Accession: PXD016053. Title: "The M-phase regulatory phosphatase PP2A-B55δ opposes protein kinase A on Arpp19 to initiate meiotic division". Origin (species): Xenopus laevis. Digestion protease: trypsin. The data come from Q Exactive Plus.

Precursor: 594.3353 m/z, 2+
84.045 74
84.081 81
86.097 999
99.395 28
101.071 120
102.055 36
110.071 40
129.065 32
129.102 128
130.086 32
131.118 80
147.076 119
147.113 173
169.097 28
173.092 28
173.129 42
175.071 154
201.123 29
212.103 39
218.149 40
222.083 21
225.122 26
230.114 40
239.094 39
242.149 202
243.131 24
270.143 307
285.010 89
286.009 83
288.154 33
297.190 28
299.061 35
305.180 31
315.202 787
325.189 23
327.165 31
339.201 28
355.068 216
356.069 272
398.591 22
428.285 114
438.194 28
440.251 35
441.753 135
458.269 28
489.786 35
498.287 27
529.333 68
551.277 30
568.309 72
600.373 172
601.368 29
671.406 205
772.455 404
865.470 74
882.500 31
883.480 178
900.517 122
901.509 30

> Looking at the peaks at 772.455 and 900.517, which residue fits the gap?
Subtraction gives 128.062, which matches the residue mass of glutamine (Q) (128.059).

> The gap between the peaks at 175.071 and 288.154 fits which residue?
The match is leucine or isoleucine (L/I): gap 113.083, residue mass 113.084.

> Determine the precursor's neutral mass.
1186.656 Da, i.e. (m/z − 1.00728) × 2.

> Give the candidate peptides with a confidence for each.
SSLQTAATLPAK (confidence 99%)

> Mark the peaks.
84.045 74 Imm-Q-NH3
84.081 81 Imm-K-NH3
86.097 999 Imm-L/I
99.395 28 ?
101.071 120 Imm-Q
102.055 36 ?
110.071 40 ?
129.065 32 ?
129.102 128 y1-H2O
130.086 32 y1-NH3
131.118 80 ?
147.076 119 a2
147.113 173 y1
169.097 28 internal-PA
173.092 28 internal-TA
173.129 42 ?
175.071 154 b2
201.123 29 y2-NH3
212.103 39 internal-QT-H2O
218.149 40 y2
222.083 21 ?
225.122 26 ?
230.114 40 internal-QT
239.094 39 ?
242.149 202 internal-LQ
243.131 24 ?
270.143 307 b3-H2O
285.010 89 ?
286.009 83 ?
288.154 33 b3
297.190 28 y3-H2O
299.061 35 ?
305.180 31 ?
315.202 787 y3
325.189 23 ?
327.165 31 ?
339.201 28 ?
355.068 216 ?
356.069 272 ?
398.591 22 ?
428.285 114 y4
438.194 28 ?
440.251 35 ?
441.753 135 y9-H2O 2+
458.269 28 ?
489.786 35 ?
498.287 27 ?
529.333 68 y5
551.277 30 ?
568.309 72 ?
600.373 172 y6
601.368 29 ?
671.406 205 y7
772.455 404 y8
865.470 74 ?
882.500 31 y9-H2O
883.480 178 y9-NH3
900.517 122 y9
901.509 30 ?